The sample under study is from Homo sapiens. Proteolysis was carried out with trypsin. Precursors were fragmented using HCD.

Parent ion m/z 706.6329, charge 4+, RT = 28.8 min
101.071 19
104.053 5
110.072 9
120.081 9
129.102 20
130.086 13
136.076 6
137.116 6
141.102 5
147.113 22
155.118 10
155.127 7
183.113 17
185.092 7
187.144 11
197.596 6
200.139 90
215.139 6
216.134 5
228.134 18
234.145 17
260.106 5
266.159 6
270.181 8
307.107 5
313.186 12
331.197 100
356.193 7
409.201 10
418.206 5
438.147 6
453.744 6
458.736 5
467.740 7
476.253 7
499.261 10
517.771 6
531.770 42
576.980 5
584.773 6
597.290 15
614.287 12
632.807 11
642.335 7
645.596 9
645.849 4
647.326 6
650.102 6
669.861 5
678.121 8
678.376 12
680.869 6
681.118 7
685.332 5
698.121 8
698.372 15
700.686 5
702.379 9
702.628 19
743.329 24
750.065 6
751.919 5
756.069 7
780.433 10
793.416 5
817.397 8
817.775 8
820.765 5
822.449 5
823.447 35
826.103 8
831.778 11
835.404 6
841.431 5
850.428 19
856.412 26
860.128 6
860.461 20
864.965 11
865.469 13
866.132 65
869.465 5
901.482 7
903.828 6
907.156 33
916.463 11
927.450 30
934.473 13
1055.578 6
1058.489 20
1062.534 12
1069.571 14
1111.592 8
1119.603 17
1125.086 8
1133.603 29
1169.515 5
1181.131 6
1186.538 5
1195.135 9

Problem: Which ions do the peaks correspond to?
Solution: y1+ +K = 147.113, y2+ +S = 234.145, y3+ +P = 331.197, y5++ +TV = 266.159, y13++ = 751.919, y15++ +PE = 864.965, y15+++ = 576.980, y20+++ = 780.433, y21+++ +E = 823.447, y22+++ +Q = 866.132, y23+++ +L = 903.828, y23++++ = 678.121, b2+ +NL = 228.134, b3+ +Q = 356.193, b21+++ = 831.778, y1-H2O+ = 129.102, y1-NH3+ = 130.086, y2-H2O+ = 216.134, y3-H2O+ = 313.186, a2+ = 200.139, precursor-NH3++++ = 702.379, imm(Q) = 101.071, imm(F) = 120.081, y23++++ isotope = 678.376, precursor-NH3++++ isotope = 702.628, y15++ isotope = 865.469

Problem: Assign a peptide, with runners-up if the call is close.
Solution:
#1 NLQEQTRPKPEFNIRKPESTVPSK, 99%